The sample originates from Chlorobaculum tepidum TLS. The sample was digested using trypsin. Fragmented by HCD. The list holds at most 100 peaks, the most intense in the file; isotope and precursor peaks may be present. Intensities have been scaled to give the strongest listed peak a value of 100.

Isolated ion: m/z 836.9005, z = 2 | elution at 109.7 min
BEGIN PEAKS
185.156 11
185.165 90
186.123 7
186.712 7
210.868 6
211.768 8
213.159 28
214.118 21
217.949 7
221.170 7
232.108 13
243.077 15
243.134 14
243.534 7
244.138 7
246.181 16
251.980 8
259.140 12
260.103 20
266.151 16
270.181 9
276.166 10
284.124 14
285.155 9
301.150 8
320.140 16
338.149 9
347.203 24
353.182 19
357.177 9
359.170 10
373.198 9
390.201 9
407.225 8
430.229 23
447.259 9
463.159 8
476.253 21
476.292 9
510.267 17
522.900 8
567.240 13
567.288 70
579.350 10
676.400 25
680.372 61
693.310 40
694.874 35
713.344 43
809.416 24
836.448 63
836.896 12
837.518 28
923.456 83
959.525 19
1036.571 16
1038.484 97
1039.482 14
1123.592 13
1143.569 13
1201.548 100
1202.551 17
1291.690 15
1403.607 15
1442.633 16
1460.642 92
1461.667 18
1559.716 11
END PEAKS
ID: IVGW(+15.99)YDNELGYATR (90%)
Elemental formula: C76H109N19O24 | Error: -1.7 ppm | Bonds covered: 12 of 13 | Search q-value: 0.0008 | Protein match: Glyceraldehyde-3-phosphate dehydrogenase (gapA, Q8KCE2) | Position in protein: 309-322 | Taxon: Chlorobaculum tepidum | Measured neutral mass: 1671.786 Da
Ions assigned: y(10)+ = 1201.548 | y(9)+ = 1038.484 | y(12)+ = 1460.642 | a(2)+ = 185.165 | y(8)+ = 923.456 | y(5)+ = 567.288 | y(6)+ = 680.372 | y(11)-H2O++ = 693.310 | b(2)+ = 213.159 | y(7)+ = 809.416 | y(3)+ = 347.203 | internal GW(+15.99) = 260.103 | y(10)+ isotope = 1202.551 | y(4)+ = 510.267 | y(12)-H2O+ = 1442.633 | y(9)+ isotope = 1039.482 | internal EL = 243.134 | internal GW(+15.99)-CO = 232.108 | y(2)-NH3+ = 259.140 | parent++ = 836.896 | y(13)+ = 1559.716 | y(2)+ = 276.166 | internal VGW(+15.99) = 359.170 | internal NEL = 357.177 | b(3)+ = 270.181